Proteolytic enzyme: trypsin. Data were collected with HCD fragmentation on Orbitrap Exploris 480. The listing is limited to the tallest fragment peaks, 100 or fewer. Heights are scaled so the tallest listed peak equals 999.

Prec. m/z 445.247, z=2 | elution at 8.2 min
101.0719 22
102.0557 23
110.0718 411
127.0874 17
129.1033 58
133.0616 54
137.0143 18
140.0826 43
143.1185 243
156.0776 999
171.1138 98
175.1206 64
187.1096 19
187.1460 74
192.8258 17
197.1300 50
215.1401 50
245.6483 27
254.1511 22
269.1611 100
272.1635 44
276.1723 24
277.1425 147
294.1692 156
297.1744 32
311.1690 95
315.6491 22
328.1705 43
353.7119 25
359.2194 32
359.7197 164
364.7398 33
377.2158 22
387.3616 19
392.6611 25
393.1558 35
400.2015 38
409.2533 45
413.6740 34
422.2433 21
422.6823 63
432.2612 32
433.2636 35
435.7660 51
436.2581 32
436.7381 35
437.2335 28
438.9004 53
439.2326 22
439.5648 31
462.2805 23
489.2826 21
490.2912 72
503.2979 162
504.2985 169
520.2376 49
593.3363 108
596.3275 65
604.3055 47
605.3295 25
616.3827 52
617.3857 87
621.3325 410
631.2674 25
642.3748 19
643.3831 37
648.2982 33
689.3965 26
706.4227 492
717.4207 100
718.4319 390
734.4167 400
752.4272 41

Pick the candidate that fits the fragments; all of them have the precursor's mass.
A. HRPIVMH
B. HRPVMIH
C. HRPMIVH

Selected: B, HRPVMIH.

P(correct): 0.90
Annotated peaks: immonium H 110.0718 | y1 156.0776 | internal-PV 197.1300 | b4^2+ 245.6483 | y2 269.1611 | b2-17 277.1425 | b2 294.1692 | b5^2+ 311.1690 | internal-PVM 328.1705 | y3 400.2015 | prec-17^2+ 436.7381 | b4 490.2912 | a5 593.3363 | y5 596.3275 | b5-17 604.3055 | b5 621.3325 | a6 706.4227 | b6 734.4167 | y6 752.4272